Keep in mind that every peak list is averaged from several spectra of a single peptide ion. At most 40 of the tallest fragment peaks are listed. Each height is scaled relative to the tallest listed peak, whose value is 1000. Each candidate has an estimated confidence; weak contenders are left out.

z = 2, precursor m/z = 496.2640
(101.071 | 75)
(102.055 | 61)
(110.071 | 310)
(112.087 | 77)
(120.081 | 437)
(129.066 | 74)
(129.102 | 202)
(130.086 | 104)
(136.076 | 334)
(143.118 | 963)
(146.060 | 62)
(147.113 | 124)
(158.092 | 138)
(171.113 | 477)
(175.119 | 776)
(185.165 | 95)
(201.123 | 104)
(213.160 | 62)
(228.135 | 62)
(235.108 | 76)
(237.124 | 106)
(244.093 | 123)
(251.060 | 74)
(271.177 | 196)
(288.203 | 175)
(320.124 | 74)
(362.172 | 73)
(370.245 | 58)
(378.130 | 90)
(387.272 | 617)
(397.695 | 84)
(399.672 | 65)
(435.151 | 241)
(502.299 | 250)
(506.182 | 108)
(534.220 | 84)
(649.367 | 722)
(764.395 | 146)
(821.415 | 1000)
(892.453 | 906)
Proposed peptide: VAGDFDVLR (prob. 0.99)
Mods: none
Chemical formula: C44H70N12O14
Calculated mass: 990.5134 Da
Explained intensity: 81%
Order not fixed by the main ion series: none
Fragment assignments: y7 (821.415), a2 (143.118), y8 (892.453), y1 (175.119), y5 (649.367), y3 (387.272), b2 (171.113), immonium F (120.081), y4 (502.299), internal GDFD (435.151), y2-NH3 (271.177), y2 (288.203), y6 (764.395), y1-NH3 (158.092), internal AGD (244.093), internal VL-CO (185.165), internal DFD (378.130), immonium R-NH3 (112.087), internal AG-CO (101.071), internal GDF (320.124), internal AG (129.066), internal FDV (362.172), b3 (228.135), internal VL (213.160), y3-NH3 (370.245)

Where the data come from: Source species: Escherichia coli. How were the ions fragmented? By HCD.